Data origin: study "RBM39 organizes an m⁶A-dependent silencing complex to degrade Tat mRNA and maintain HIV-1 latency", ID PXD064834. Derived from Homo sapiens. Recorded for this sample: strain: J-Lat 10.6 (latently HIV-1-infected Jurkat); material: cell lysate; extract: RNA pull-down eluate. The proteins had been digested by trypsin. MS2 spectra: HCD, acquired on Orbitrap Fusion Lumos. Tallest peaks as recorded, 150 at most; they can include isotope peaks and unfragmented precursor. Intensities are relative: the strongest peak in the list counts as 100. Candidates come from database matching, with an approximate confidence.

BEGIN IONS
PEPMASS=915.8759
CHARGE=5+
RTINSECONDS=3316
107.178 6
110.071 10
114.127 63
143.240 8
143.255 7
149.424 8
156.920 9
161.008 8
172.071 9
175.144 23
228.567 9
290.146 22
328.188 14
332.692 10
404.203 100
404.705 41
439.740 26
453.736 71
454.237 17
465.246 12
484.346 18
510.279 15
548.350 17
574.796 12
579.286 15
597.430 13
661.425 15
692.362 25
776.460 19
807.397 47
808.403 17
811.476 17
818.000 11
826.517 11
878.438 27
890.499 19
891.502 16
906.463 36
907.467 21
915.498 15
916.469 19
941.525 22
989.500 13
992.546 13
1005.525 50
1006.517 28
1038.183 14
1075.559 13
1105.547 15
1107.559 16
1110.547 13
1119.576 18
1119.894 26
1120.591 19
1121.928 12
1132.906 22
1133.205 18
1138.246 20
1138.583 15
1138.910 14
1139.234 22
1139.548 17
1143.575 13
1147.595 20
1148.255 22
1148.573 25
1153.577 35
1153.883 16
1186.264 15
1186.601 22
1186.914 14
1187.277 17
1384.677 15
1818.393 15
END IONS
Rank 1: [+28.0313]-LGEHNIDVLEGNEQFINAAK[+28.0313]IITHPNFNGNTLDNDIM[+15.9949]LIK[+28.0313] (40%); other (60%)
Neutral mass: 4574.343 Da
Annotation: {"175.144": "y1", "548.350": "y4", "661.425": "y5", "776.460": "y6", "890.499": "y7", "1005.525": "y8", "1107.559": "y19²⁺", "1186.264": "y31³⁺", "328.188": "b3", "465.246": "b4", "579.286": "b5", "290.146": "b5²⁺", "692.362": "b6", "807.397": "b7", "404.203": "b7²⁺", "906.463": "b8", "453.736": "b8²⁺", "510.279": "b9²⁺", "1148.573": "b10", "574.796": "b10²⁺", "1119.576": "b30³⁺", "484.346": "y4-CH4SO", "597.430": "y5-CH4SO", "941.525": "y8-CH4SO", "1075.559": "y19-CH4SO²⁺", "114.127": "a1", "1120.591": "a10", "172.071": "GN internal", "110.071": "immonium H", "404.705": "b7²⁺ isotope", "454.237": "b8²⁺ isotope", "808.403": "b7 isotope", "891.502": "y7 isotope", "907.467": "b8 isotope", "1186.601": "y31³⁺ isotope"}